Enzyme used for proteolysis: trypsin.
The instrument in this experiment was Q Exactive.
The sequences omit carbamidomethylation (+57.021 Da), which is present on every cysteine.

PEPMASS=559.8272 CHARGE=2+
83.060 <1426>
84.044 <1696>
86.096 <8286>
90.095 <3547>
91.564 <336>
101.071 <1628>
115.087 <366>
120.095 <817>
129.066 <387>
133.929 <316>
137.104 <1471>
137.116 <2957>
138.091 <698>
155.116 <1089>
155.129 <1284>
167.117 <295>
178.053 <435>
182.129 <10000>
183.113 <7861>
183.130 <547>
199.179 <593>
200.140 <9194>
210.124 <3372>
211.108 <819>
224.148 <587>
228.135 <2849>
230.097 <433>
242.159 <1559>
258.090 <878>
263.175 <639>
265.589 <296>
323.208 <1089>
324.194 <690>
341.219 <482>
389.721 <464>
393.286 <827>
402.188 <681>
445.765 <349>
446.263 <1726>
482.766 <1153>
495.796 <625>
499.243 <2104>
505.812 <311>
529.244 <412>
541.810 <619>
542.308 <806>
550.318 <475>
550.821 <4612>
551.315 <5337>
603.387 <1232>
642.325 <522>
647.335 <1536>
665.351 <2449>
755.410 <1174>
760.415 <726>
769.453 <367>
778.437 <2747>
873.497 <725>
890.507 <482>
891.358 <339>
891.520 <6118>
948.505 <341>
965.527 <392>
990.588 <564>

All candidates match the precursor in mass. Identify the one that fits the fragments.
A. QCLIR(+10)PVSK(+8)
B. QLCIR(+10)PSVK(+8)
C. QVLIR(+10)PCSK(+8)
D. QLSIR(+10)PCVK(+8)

Select C (QVLIR(+10)PCSK(+8)). Series b and y, matched ions: 8 for A, 7 for B, 14 for C and 4 for D.

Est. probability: 0.99
Peak identities: 84.044: imm Q-NH3, 86.096: imm L/I, 101.071: a1+, 137.116: y1-H2O+, 155.129: y1+, 200.140: a2+, 210.124: b2-H2O+, 211.108: b2-NH3+, 224.148: y2-H2O+, 228.135: b2+, 230.097: int(PC-CO), 242.159: y2+, 258.090: int(PC), 323.208: b3-H2O+, 324.194: b3-NH3+, 341.219: b3+, 389.721: y6++, 393.286: int(LIR(+10)), 402.188: y3+, 446.263: y7++, 482.766: b8++, 495.796: y8++, 499.243: y4+, 550.821: parent-H2O++, 551.315: parent-NH3++, 603.387: b5-NH3+, 647.335: y5-H2O+, 665.351: y5+, 778.437: y6+, 891.520: y7+, 990.588: y8+